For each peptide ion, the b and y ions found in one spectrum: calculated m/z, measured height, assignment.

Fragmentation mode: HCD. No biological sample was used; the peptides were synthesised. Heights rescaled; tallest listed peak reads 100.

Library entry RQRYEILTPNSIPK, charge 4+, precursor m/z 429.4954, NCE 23
BEGIN PEAKS
(147.113 3) (y(1))
(244.166 27) (y(2))
(328.192 32) (y(6)²⁺)
(354.201 5) (b(8)³⁺)
(357.250 4) (y(3))
(367.191 7) (b(5)²⁺)
(378.716 1) (y(7)²⁺)
(423.733 29) (b(6)²⁺)
(444.282 15) (y(4))
(453.577 2) (b(11)³⁺)
(480.275 77) (b(7)²⁺)
(530.799 100) (b(8)²⁺)
(558.325 9) (y(5))
(636.346 7) (b(10)²⁺)
(655.377 17) (y(6))
(679.862 5) (b(11)²⁺)
END PEAKS

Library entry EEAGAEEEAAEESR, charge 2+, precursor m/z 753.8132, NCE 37
BEGIN PEAKS
(175.119 46) (y(1))
(259.092 74) (b(2))
(262.151 61) (y(2))
(330.130 14) (b(3))
(391.194 51) (y(3))
(520.236 22) (y(4))
(591.273 60) (y(5))
(662.310 100) (y(6))
(791.353 70) (y(7))
(920.396 100) (y(8))
(1049.438 95) (y(9))
(1120.475 24) (y(10))
(1177.497 72) (y(11))
(1248.534 52) (y(12))
END PEAKS

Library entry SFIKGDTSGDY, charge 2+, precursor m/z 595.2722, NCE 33
BEGIN PEAKS
(182.081 100) (y(1))
(235.108 47) (b(2))
(297.108 27) (y(2))
(348.192 10) (b(3))
(354.130 3) (y(3))
(441.162 2) (y(4))
(533.308 6) (b(5))
(542.209 2) (y(5))
(648.335 12) (b(6))
(749.383 11) (b(7))
(836.415 4) (b(8))
(842.353 20) (y(8))
(893.436 6) (b(9))
(955.437 24) (y(9))
(1008.463 33) (b(10))
END PEAKS

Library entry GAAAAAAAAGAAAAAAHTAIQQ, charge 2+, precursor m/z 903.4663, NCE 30
BEGIN PEAKS
(129.066 2) (b(2))
(147.076 20) (y(1))
(200.103 16) (b(3))
(271.140 36) (b(4))
(275.135 23) (y(2))
(342.177 68) (b(5))
(388.219 5) (y(3))
(413.214 99) (b(6))
(484.251 100) (b(7))
(555.289 87) (b(8))
(560.304 3) (y(5))
(626.326 37) (b(9))
(683.347 30) (b(10))
(697.363 38) (y(6))
(709.860 3) (b(19)²⁺)
(754.384 26) (b(11))
(768.400 18) (y(7))
(825.421 16) (b(12))
(839.437 21) (y(8))
(896.458 10) (b(13))
(910.474 26) (y(9))
(967.496 5) (b(14))
(981.511 27) (y(10))
(1052.548 30) (y(11))
(1123.585 15) (y(12))
(1180.607 64) (y(13))
(1246.629 3) (b(17))
(1251.644 41) (y(14))
(1322.681 37) (y(15))
(1347.676 3) (b(18))
(1393.718 26) (y(16))
(1418.714 9) (b(19))
(1464.755 14) (y(17))
(1531.798 16) (b(20))
END PEAKS

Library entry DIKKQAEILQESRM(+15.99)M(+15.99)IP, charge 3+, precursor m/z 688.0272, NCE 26
BEGIN PEAKS
(116.071 72) (y(1))
(229.118 7) (b(2))
(229.155 9) (y(2))
(407.227 4) (b(7)²⁺)
(463.769 13) (b(8)²⁺)
(512.234 4) (y(8)²⁺)
(520.311 20) (b(9)²⁺)
(568.776 2) (y(9)²⁺)
(584.340 20) (b(10)²⁺)
(613.367 2) (b(5))
(648.862 17) (b(11)²⁺)
(692.378 4) (b(12)²⁺)
(766.359 11) (y(6))
(770.428 9) (b(13)²⁺)
(813.446 7) (b(7))
(843.946 11) (b(14)²⁺)
(895.401 13) (y(7))
(917.464 78) (b(15)²⁺)
(926.531 11) (b(8))
(974.024 100) (y(16)²⁺)
(1023.460 13) (y(8))
(1039.615 7) (b(9))
(1136.544 2) (y(9))
END PEAKS

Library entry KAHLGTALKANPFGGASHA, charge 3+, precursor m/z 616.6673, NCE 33
BEGIN PEAKS
(200.139 13) (b(2))
(227.114 41) (y(2))
(314.146 21) (y(3))
(337.198 17) (b(3))
(372.177 49) (y(8)²⁺)
(396.740 11) (b(8)²⁺)
(429.199 10) (y(9)²⁺)
(442.204 10) (y(5))
(450.282 19) (b(4))
(460.787 8) (b(9)²⁺)
(496.306 24) (b(10)²⁺)
(499.226 54) (y(6))
(528.765 14) (y(11)²⁺)
(553.327 29) (b(11)²⁺)
(585.307 8) (y(12)²⁺)
(646.294 29) (y(7))
(679.389 19) (b(7))
(699.860 30) (y(15)²⁺)
(743.347 100) (y(8))
(756.402 25) (y(16)²⁺)
(767.928 13) (b(16)²⁺)
(792.473 40) (b(8))
(811.444 27) (b(17)²⁺)
(824.931 8) (y(17)²⁺)
(857.390 19) (y(9))
(920.568 8) (b(9))
(928.427 21) (y(10))
(1056.522 8) (y(11))
(1105.648 14) (b(11))
END PEAKS

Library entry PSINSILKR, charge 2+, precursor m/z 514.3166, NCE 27
BEGIN PEAKS
(175.119 46) (y(1))
(185.092 62) (b(2))
(298.176 17) (b(3))
(303.214 11) (y(2))
(365.732 5) (y(6)²⁺)
(412.219 19) (b(4))
(416.298 15) (y(3))
(422.274 47) (y(7)²⁺)
(465.790 68) (y(8)²⁺)
(499.251 8) (b(5))
(529.382 17) (y(4))
(616.414 45) (y(5))
(725.419 5) (b(7))
(730.457 100) (y(6))
(843.541 69) (y(7))
(853.514 9) (b(8))
(930.573 75) (y(8))
END PEAKS

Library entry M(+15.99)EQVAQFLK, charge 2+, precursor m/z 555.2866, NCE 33
BEGIN PEAKS
(147.113 49) (y(1))
(260.197 34) (y(2))
(277.085 36) (b(2))
(405.144 49) (b(3))
(407.265 44) (y(3))
(504.212 14) (b(4))
(535.324 24) (y(4))
(575.249 8) (b(5))
(606.361 100) (y(5))
(703.308 6) (b(6))
(705.429 71) (y(6))
(833.488 46) (y(7))
(850.376 3) (b(7))
(962.531 22) (y(8))
END PEAKS

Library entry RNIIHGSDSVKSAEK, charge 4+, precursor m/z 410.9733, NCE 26
BEGIN PEAKS
(147.113 47) (y(1))
(271.151 13) (b(2))
(276.155 7) (y(2))
(281.663 20) (y(5)²⁺)
(317.693 40) (b(5)²⁺)
(346.204 7) (b(6)²⁺)
(347.193 13) (y(3))
(374.714 40) (y(7)²⁺)
(382.191 53) (y(11)³⁺)
(384.235 80) (b(3))
(389.720 13) (b(7)²⁺)
(432.227 13) (y(8)²⁺)
(434.225 80) (y(4))
(447.233 100) (b(8)²⁺)
(455.913 13) (b(13)³⁺)
(475.743 7) (y(9)²⁺)
(490.749 93) (b(9)²⁺)
(497.319 80) (b(4))
(498.927 33) (b(14)³⁺)
(504.254 67) (y(10)²⁺)
(540.283 20) (b(10)²⁺)
(562.320 33) (y(5))
(572.783 87) (y(11)²⁺)
END PEAKS

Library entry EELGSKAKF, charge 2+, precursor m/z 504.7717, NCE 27
BEGIN PEAKS
(166.086 51) (y(1))
(259.092 81) (b(2))
(294.181 15) (y(2))
(319.187 11) (y(6)²⁺)
(365.218 11) (y(3))
(372.177 8) (b(3))
(375.729 51) (y(7)²⁺)
(422.232 21) (b(8)²⁺)
(440.250 11) (y(8)²⁺)
(493.313 13) (y(4))
(516.230 4) (b(5))
(580.345 17) (y(5))
(637.367 100) (y(6))
(644.325 2) (b(6))
(715.362 9) (b(7))
(750.451 96) (y(7))
(843.457 26) (b(8))
(879.493 4) (y(8))
END PEAKS